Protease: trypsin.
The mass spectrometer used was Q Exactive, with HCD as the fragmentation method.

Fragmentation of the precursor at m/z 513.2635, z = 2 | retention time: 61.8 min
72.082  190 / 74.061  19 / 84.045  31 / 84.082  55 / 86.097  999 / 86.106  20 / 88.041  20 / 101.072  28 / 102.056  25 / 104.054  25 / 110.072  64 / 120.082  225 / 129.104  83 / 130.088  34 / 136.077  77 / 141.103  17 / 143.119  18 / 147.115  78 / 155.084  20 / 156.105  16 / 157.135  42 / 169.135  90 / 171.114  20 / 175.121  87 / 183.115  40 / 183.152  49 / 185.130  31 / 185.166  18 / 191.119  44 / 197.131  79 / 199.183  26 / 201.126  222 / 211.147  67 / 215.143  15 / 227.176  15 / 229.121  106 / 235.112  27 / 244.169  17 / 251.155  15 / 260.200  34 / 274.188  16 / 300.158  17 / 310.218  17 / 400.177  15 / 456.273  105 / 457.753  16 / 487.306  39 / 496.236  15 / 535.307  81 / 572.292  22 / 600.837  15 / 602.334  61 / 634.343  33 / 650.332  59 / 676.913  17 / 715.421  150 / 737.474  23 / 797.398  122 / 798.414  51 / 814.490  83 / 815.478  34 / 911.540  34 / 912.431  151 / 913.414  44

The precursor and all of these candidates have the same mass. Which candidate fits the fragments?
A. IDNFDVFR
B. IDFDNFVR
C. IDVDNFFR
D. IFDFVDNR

Choose B, IDFDNFVR. Matched fragment ions of the b and y series: 4 for A, 7 for B, 4 for C and 3 for D.

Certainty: secure, 99%
Fragment annotation: imm V 72.082; imm L/I 86.097; imm D 88.041; imm F 120.082; y1 175.121; a2 201.126; b2 229.121; y2 274.188; y4 535.307; y5 650.332; y6 797.398; y7 912.431